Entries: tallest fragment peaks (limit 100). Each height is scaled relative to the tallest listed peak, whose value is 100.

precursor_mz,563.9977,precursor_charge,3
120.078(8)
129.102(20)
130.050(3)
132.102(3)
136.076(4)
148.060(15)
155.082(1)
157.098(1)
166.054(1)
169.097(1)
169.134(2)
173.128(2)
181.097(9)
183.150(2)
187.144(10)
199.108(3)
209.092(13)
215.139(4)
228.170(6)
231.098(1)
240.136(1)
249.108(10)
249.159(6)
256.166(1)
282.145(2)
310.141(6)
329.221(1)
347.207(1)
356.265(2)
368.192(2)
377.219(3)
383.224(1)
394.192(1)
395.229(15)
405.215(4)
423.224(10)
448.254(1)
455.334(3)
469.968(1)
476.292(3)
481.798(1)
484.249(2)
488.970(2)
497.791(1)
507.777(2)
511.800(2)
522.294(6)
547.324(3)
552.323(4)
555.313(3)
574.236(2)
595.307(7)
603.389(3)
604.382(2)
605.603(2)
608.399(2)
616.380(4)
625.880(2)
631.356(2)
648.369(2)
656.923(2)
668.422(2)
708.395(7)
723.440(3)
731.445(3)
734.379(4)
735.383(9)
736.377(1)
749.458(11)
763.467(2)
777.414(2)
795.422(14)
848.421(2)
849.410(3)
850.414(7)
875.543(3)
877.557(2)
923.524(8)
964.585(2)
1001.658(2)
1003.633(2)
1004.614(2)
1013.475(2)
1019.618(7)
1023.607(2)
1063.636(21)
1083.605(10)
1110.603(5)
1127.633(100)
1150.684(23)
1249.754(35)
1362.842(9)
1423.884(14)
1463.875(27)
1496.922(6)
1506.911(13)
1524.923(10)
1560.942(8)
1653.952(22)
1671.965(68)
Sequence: EPTIVKVKSLKFATE, 0.99
Modified residues: none | Elemental formula: C78H132N18O23 | Theoretical neutral mass: 1688.9713 Da | Intensity explained: 39% | Backbone bonds with an ion: 12 of 14 | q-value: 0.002 | Taxon: Homo sapiens | Residues the ladder does not order: K11-A13
Explained peaks:
mz,ion
120.078,imm F
130.050,y1-H2O
148.060,y1
199.108,a2
209.092,b2-H2O
231.098,y2-H2O
249.108,y2
310.141,b3-H2O
329.221,int(KSL)
347.207,int(KFA)
356.265,int(KVK)
423.224,b4-H2O
448.254,int(KFAT)
455.334,int(VKVK)
511.800,y9 2+
522.294,b5-H2O
595.307,y5
603.389,b11-H2O 2+
616.380,y11-H2O 2+
708.395,y6
723.440,y13-H2O 2+
749.458,b7-H2O
763.467,b14-NH3 2+
777.414,y7-H2O
795.422,y7
877.557,b8-H2O
923.524,y8
964.585,b9-H2O
1150.684,y10
1249.754,y11
1362.842,y12
1423.884,b13-H2O
1463.875,y13
1524.923,b14-H2O
1560.942,y14

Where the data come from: This one is from Homo sapiens. Conditions of this sample: strain: C1R.B*07:02; material: B-lymphoblastoid cells; genotype: transfected with HLA-B*07:02; treatment: uninfected; extract: HLA class I peptides immunopurified with W6/32 antibody; fraction: pool 8. Protease treatment was omitted before the peptides were measured. The mass spectrometer used for acquisition was Q Exactive.